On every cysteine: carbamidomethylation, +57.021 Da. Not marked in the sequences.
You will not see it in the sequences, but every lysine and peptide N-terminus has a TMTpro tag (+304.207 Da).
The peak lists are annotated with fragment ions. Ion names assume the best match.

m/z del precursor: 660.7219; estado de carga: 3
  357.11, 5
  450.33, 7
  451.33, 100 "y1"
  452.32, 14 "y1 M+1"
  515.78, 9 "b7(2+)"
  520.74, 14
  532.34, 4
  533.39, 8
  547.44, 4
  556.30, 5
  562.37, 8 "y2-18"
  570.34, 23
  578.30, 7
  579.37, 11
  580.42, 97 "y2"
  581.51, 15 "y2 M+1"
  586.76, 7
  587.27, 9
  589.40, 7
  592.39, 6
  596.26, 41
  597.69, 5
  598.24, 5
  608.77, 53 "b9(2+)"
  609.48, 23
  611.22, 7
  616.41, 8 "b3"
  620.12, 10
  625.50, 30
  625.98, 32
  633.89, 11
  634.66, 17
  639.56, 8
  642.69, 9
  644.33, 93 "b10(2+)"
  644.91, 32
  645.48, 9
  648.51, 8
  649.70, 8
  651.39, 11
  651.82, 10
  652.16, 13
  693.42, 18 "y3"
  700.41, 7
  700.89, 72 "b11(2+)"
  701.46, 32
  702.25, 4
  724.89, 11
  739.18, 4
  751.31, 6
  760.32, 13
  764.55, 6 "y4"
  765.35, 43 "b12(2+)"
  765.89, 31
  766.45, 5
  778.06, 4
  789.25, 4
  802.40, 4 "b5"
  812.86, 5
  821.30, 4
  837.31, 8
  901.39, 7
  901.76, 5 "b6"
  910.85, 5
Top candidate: VVLADVEEGALEK (prob. 0.99)
Mass error: +0.1 ppm
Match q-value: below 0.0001
Protein: Short-chain dehydrogenase/reductase SDR (KY5_1741c, A0A291Q4X8)
Location: 33-45
Organism: Streptomyces formicae
Neutral mass: 1979.144 Da
Stretches of unproven order: V1-L3, A4-D5, E8-G9

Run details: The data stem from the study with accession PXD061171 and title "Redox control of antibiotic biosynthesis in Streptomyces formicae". Biological source: Streptomyces formicae. Sample details: material: whole-cell biomass; medium: SFM agar; time: 5 days growth. The protein sample was treated with trypsin for digestion. Recorded with CID fragmentation (instrument: Orbitrap Eclipse). MS2 resolution: low (0.5 m/z tolerance).